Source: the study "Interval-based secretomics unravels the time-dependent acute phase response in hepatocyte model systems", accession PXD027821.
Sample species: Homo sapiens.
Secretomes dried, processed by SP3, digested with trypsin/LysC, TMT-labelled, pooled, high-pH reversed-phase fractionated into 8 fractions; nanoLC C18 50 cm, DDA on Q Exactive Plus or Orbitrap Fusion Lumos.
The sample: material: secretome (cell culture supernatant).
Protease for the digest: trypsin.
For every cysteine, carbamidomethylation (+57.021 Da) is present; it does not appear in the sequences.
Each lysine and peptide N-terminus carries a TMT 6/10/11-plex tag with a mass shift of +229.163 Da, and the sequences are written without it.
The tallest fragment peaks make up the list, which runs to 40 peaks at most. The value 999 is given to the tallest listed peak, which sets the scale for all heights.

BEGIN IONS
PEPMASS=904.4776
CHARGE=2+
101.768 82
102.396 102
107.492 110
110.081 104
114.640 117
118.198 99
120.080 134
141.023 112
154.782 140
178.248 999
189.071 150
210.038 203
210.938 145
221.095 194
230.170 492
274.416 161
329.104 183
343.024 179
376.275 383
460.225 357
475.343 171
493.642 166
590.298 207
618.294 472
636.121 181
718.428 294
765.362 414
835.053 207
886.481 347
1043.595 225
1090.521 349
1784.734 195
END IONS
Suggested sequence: DDGTFPLDNEVK (confidence 99%)
PTMs: only the fixed ones; Elemental formula: C74[13C]8H128N16[15N]2O27; Error: +0.1 ppm; Share of listed intensity explained: 46%; Cleavages seen: 6 of 11; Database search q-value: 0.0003; Neutral mass: 1806.941 Da; Residues whose order the peaks leave open: D1-D2, G3-T4, P6-D8, N9-E10
Peak annotations:
* 120.080 = F immonium
* 230.170 = tag ion
* 376.275 = y1
* 460.225 = b2
* 475.343 = y2
* 590.298 = a4
* 618.294 = b4
* 718.428 = y4
* 765.362 = b5
* 1043.595 = y7
* 1090.521 = b8